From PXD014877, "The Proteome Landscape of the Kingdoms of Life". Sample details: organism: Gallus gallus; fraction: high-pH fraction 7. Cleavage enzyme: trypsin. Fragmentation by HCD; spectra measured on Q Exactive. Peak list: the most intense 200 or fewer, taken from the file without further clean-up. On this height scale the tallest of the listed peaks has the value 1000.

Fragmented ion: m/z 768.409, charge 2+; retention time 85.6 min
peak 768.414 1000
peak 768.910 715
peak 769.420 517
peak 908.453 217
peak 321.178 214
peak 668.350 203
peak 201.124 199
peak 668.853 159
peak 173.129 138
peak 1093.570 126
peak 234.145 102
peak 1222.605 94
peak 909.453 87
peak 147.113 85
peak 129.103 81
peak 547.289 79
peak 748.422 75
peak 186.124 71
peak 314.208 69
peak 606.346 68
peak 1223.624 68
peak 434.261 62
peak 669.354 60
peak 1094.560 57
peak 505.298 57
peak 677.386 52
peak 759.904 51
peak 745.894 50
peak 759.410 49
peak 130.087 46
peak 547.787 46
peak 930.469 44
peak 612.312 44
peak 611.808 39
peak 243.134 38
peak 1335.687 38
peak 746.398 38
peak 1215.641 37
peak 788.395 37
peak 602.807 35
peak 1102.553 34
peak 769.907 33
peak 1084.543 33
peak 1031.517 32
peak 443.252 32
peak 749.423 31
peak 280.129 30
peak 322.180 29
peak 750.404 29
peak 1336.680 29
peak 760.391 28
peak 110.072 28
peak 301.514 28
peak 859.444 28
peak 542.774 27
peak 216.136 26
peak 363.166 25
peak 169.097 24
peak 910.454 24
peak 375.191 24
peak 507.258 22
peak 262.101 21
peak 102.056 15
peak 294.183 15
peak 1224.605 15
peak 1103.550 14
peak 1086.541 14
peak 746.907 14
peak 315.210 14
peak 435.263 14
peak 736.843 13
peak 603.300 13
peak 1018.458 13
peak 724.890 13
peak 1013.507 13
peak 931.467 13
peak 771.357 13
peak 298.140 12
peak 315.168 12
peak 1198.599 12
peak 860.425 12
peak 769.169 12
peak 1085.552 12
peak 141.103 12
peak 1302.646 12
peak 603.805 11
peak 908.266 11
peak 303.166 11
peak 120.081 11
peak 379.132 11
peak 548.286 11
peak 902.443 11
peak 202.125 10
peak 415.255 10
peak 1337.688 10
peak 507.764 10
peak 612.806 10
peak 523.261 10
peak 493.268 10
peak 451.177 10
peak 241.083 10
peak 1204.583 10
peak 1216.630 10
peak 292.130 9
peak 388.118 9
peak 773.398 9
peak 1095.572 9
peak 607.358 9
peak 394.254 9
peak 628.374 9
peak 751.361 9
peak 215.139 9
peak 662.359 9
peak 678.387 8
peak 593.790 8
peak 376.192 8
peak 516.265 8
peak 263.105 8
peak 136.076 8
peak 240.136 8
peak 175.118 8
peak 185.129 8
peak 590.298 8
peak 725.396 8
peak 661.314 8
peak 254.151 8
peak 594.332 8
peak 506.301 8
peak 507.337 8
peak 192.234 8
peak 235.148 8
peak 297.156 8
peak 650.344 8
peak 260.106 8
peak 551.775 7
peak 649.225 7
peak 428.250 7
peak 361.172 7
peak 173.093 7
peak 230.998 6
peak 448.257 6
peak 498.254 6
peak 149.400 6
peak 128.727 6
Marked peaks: 102.056 immonium E | 129.103 y1-H2O | 130.087 y1-NH3 | 147.113 y1 | 173.093 int AT | 173.129 a2 | 185.129 int AL | 201.124 b2 | 202.125 b2 iso1 | 215.139 int LE-CO | 216.136 y2-H2O | 234.145 y2 | 235.148 y2 iso1 | 243.134 int LE | 297.156 int EK(cam)-H2O | 303.166 y3-H2O | 314.208 b3 | 315.168 int EK(cam) | 315.210 b3 iso1 | 321.178 y3 | 322.180 y3 iso1 | 415.255 a4 | 428.250 int LEK(cam) | 434.261 y4 | 435.263 y4 iso1 | 443.252 b4 | 505.298 y5 | 506.301 y5 iso1 | 507.258 b9-H2O++ | 507.764 b9-H2O++ iso1 | 516.265 b9++ | 542.774 b10-H2O++ | 547.289 y10++ | 547.787 y10++ iso1 | 548.286 y10++ iso2 | 551.775 b10++ | 602.807 y11-H2O++ | 603.300 y11-NH3++ | 603.805 y11-NH3++ iso1 | 606.346 y6 | 611.808 y11++ | 612.312 y11++ iso1 | 628.374 b5 | 668.350 y12++ | 668.853 y12++ iso1 | 669.354 y12++ iso2 | 677.386 y7 | 678.387 y7 iso1 | 724.890 y13++ | 725.396 y13++ iso1 | 748.422 y8 | 749.423 y8 iso1 | 759.410 parent-H2O++ | 759.904 parent-NH3++ | 768.414 parent++ | 768.910 parent++ iso1 | 788.395 b6 | 859.444 b7 | 908.453 y9 | 909.453 y9 iso1 | 910.454 y9 iso2 | 930.469 b8 | 931.467 b8 iso1 | 1013.507 b9-H2O | 1031.517 b9 | 1084.543 b10-H2O | 1085.552 b10-H2O iso1 | 1093.570 y10 | 1102.553 b10 | 1103.550 b10 iso1 | 1215.641 b11 | 1222.605 y11 | 1335.687 y12 | 1336.680 y12 iso1 | 1337.688 y12 iso2
Leading candidate: SLLEK(cam)C(cam)AATALSSK
P(correct): 90%
Modified residues: carbamidomethylation on K5 and carbamidomethylation on C6
Theoretical neutral mass: 1534.8025 Da
Intensity explained: 76%
Cleavages seen: 13 of 13
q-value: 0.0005
From protein: T-complex protein 1 subunit eta (CCT7, Q5ZJK8)